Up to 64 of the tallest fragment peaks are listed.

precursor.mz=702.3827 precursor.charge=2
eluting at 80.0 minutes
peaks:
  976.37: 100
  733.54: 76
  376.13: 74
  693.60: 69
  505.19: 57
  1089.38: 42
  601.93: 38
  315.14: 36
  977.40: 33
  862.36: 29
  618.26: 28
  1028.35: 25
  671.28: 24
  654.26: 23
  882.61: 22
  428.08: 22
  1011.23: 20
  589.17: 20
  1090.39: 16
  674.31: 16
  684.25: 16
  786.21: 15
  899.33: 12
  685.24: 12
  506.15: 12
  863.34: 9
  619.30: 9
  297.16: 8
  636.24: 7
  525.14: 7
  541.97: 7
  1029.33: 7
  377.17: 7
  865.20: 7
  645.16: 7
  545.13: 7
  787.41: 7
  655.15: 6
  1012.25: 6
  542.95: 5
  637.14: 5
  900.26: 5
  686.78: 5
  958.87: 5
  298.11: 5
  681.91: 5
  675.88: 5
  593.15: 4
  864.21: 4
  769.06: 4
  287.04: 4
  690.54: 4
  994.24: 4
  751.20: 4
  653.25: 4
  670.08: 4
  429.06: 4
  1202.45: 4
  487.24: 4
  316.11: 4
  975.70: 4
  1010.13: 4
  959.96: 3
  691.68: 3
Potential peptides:
1) NSLLNEDLEK[+229.1629] | 0.99
Mass error: +0.1 ppm
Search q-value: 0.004
Protein's organism: Mus musculus
Interpreted peaks: 287.04 a3+; 297.16 b3-H2O+; 315.14 b3+; 376.13 y1+; 377.17 y1+ iso1; 428.08 b4+; 429.06 b4+ iso1; 487.24 y2-H2O+; 505.19 y2+; 506.15 y2+ iso1; 525.14 b5-NH3+; 545.13 y7++; 601.93 y8++; 618.26 y3+; 619.30 y3+ iso1; 653.25 b6-H2O+; 654.26 b6-NH3+; 655.15 b6-NH3+ iso1; 671.28 b6+; 693.60 precursor-H2O++; 786.21 b7+; 787.41 b7+ iso1; 862.36 y5+; 863.34 y5+ iso1; 899.33 b8+; 900.26 b8+ iso1; 976.37 y6+; 977.40 y6+ iso1; 1028.35 b9+; 1029.33 b9+ iso1; 1089.38 y7+; 1090.39 y7+ iso1

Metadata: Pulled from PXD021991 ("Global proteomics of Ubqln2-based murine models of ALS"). The study's record names Homo sapiens and Mus musculus. Digestion enzyme: trypsin. The experiment used CID for fragmentation. Fragment m/z values are accurate only to about 0.5.